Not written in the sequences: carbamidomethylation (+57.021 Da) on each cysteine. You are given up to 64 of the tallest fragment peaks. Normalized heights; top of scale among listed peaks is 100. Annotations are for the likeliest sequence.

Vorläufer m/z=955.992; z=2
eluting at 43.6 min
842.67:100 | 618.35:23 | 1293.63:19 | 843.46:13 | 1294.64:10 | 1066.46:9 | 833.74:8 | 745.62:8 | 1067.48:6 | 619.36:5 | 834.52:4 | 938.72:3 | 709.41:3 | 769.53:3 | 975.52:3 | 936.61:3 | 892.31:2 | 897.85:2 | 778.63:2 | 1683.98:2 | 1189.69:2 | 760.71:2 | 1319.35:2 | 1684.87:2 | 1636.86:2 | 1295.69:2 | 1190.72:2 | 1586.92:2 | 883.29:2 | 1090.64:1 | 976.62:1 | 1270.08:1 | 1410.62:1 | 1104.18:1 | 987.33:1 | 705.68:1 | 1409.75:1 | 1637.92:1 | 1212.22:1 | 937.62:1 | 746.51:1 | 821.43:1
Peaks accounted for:
y5 618.35
y8 975.52
y10 1189.69
y12^2+ 745.62
y14 1683.98
y14^2+ 842.67
b8 936.61
b11 1293.63
b13^2+ 769.53
b14 1636.86
y14-H2O^2+ 833.74
y5 iso1 619.36
b8 iso1 937.62
y8 iso1 976.62
y10 iso1 1190.72
b11 iso1 1294.64
b14 iso1 1637.92
y14 iso1 1684.87
Possible sequences:
#1 VQPPHYVDKNDPFVQK [0.99]
Mods: none; Chemical formula: C88H131N23O25; Matched intensity: 75%; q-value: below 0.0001; Protein match: Putative dipeptidase SAV1751 (SAV1751, Q7A2R1); Residues: 380-395; Protein's organism: Staphylococcus aureus; Neutral mass: 1909.969 Da; Order not shown by the fragments: V1-Q2, H5-Y6, V7-D8, K9-D11, P12-F13, Q15-K16

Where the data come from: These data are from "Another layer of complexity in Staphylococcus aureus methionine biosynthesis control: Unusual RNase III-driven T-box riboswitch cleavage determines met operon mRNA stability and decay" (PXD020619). Sample species: Staphylococcus aureus subsp. aureus str. Newman. Sample details: strain: Newman; material: cells; medium: chemically defined medium without methionine; treatment: methionine addition after methionine deprivation; dose: 10 mM methionine; time: 240 min after methionine addition; method: Orbitrap Elite, label-free. The digestion used trypsin. The technique used to fragment the peptides was CID. The fragment scans are low resolution (about ±0.5 m/z).